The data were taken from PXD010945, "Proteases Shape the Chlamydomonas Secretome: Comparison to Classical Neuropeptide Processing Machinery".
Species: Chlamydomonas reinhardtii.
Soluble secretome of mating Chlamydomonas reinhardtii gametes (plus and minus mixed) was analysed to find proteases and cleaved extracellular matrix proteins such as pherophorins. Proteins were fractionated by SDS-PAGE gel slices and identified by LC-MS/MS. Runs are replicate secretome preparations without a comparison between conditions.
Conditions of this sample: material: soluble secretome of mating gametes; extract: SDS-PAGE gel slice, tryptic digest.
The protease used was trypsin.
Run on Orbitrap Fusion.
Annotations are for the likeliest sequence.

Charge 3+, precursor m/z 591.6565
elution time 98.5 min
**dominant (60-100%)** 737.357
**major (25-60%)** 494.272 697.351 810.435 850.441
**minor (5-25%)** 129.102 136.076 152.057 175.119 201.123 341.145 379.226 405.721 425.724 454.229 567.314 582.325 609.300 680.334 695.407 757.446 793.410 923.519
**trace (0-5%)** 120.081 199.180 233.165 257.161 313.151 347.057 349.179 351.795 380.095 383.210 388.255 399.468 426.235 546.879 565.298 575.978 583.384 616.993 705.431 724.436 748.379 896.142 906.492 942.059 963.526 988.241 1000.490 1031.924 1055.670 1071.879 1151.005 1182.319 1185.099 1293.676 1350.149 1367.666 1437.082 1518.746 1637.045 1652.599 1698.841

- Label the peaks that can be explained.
  imm. Y: 136.08
y1: 175.12
a2: 201.12
y2-NH3: 257.16
int(PEN): 341.15
b6++: 349.18
b7++: 405.72
y8++: 425.72
int(PENL): 454.23
y4: 494.27
b5-H2O: 565.30
int(PENLL): 567.31
y5: 609.30
y6: 680.33
b6: 697.35
y7: 737.36
b7-NH3: 793.41
b7: 810.44
y8: 850.44
b8-NH3: 906.49
b8: 923.52
y9: 963.53

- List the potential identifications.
  DLKPENLLIGADGYVR
ID confidence: 0.99

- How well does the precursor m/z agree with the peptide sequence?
  From the calculated m/z, 591.6562, an error of +0.5 ppm follows.

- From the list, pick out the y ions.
  y1, y4, y5, y6, y7, y8 and y9.